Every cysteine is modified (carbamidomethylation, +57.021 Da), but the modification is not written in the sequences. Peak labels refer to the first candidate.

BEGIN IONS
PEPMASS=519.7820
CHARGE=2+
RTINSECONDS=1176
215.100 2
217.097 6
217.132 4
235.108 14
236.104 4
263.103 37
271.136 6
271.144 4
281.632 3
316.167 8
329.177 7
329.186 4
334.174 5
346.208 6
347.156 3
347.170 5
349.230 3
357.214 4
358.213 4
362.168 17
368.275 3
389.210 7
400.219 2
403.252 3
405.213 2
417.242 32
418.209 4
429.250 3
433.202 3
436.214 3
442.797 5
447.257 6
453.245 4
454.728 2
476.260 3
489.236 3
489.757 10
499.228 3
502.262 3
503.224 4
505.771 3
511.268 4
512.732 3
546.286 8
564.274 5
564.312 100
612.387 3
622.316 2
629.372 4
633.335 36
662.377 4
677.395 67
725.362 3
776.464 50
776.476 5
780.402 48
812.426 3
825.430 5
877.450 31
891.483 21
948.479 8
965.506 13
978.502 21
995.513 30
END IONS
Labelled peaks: {"y3": 346.208, "y4": 417.242, "y5": 564.312, "y6": 677.395, "y7": 776.464, "y8": 891.483, "b2": 263.103, "b3": 362.168, "b5": 622.316, "y3-NH3": 329.186, "y4-NH3": 400.219, "a2": 235.108, "a3": 334.174, "prec-NH3++": 511.268, "internal-DV": 215.100, "internal-FAQ": 347.170, "internal-FAQA": 418.209}
Best candidate: FDVIFAQAK (secure, 99%)
PTMs: none; Molecular formula: C50H75N11O13; Calculated mass: 1037.5546 Da; Share of listed intensity explained: 51%; Bond coverage: 6 of 8

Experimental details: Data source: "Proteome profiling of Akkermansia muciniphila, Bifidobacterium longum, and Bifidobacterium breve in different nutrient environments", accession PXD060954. The sample is from Akkermansia muciniphila ATCC BAA-835. Sample conditions: strain: ATCC BAA-835; treatment: monoculture; medium: BHI base medium; material: cell pellet; time: 24 h. Proteolysis: trypsin. Mass spectrometer used: timsTOF Pro.